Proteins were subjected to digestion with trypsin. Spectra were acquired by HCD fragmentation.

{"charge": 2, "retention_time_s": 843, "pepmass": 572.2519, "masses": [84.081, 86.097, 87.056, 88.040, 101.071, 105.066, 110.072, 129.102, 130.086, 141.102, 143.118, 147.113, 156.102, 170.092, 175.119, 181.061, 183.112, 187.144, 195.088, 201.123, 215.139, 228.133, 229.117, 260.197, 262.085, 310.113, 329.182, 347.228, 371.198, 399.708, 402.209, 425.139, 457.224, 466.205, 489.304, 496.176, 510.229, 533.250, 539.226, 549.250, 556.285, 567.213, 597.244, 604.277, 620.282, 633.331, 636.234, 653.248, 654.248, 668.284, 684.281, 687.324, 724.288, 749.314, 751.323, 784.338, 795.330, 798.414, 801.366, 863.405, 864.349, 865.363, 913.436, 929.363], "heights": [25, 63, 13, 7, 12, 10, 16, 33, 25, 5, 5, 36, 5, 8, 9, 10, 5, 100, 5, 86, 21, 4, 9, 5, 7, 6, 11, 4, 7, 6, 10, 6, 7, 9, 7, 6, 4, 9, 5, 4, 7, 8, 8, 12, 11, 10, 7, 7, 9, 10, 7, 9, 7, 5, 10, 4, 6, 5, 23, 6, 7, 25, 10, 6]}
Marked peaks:
y1 +R: 175.119
y4 +SGM[Oxidation]: 466.205
y5 +M: 597.244
y6 +A: 668.284
y8 +NM[Oxidation]: 929.363
b2 +TL: 215.139
b3 +N: 329.182
y4-CH4SO: 402.209
y5-CH4SO: 533.250
y7-CH4SO: 751.323
y8-CH4SO: 865.363
a2: 187.144
Imm-L/I: 86.097
Imm-N: 87.056
Putative peptide: TLNM[Oxidation]AMSGM[Oxidation]R
Chance of being right: 80%
Close rivals: TLNM[Oxidation]AM[Oxidation]SGMR (10%); TLNMAM[Oxidation]SGM[Oxidation]R (5%)
Apparently also in the isolation window: DIDGHDAASIK/2 at m/z 571.28, with y1 147.113, b2 229.117, y2 260.197, y3 347.228, y5 489.304, b6 653.248, b7 724.288, b8 795.330, y8 798.414, y9 913.436